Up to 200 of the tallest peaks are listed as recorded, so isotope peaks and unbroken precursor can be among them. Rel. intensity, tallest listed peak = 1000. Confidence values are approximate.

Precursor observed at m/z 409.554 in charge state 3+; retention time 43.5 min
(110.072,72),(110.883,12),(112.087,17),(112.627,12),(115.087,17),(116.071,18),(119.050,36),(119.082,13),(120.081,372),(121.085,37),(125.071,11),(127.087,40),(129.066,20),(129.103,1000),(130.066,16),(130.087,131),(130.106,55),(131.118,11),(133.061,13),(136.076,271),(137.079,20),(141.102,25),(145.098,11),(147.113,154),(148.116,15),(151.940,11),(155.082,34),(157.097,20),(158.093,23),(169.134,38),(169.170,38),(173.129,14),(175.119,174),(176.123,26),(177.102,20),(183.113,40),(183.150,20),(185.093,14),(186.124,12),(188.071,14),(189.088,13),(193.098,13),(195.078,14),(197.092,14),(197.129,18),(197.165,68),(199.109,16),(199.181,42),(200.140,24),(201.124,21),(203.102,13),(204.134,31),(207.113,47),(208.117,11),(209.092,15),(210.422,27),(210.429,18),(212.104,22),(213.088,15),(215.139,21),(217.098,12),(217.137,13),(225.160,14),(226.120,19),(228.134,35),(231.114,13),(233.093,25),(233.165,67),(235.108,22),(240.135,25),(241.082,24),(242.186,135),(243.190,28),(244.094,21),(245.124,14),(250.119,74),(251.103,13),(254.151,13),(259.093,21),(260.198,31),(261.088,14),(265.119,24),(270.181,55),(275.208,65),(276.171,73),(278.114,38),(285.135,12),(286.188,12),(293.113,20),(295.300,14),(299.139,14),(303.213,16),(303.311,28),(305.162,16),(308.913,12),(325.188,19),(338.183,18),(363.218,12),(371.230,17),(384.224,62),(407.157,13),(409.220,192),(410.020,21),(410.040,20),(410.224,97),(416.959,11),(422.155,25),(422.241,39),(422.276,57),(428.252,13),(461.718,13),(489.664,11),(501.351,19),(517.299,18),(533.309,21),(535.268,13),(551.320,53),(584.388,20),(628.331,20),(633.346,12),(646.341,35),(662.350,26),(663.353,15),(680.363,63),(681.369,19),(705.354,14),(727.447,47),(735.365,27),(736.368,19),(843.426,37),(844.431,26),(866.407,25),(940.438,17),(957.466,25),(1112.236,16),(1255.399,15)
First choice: [Carbamidomethyl]-VINYEEFKK
Posterior probability: 0.85
Competing matches: nothing close
PTMs: carbamidomethylation on the N-terminus; Chemical formula: C57H87N13O17; Calculated monoisotopic mass: 1225.6343 Da; Cleavages seen: 8 of 8; Protein's organism: Mus musculus
Labelled peaks: 120.081 imm. F, 121.085 imm. F M+1, 129.103 a1, 130.087 y1-NH3, 130.106 a1 M+1, 136.076 imm. Y, 137.079 imm. Y M+1, 147.113 y1, 148.116 y1 M+1, 157.097 b1, 200.140 int IN-CO, 228.134 int IN, 241.082 int EE-H2O, 242.186 a2, 243.190 a2 M+1, 250.119 int NY-CO, 259.093 int EE, 265.119 int YE-CO, 270.181 b2, 275.208 y2, 276.171 int FK, 278.114 int NY, 293.113 int YE, 384.224 b3, 407.157 int NYE, 422.155 int YEE, 422.276 y3, 533.309 y4-H2O, 551.320 y4, 662.350 y5-H2O, 663.353 y5-H2O M+1, 680.363 y5, 681.369 y5 M+1, 843.426 y6, 844.431 y6 M+1, 940.438 y7-NH3, 957.466 y7

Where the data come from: In terms of species, the sample is from Mus musculus. Recorded for this sample: strain: C57BL/6J; material: isolated lung alveolar type 2 cells; genotype: wild type (WT/CreERT). Protease: trypsin. Fragmentation was carried out by HCD, with Q Exactive HF as the instrument.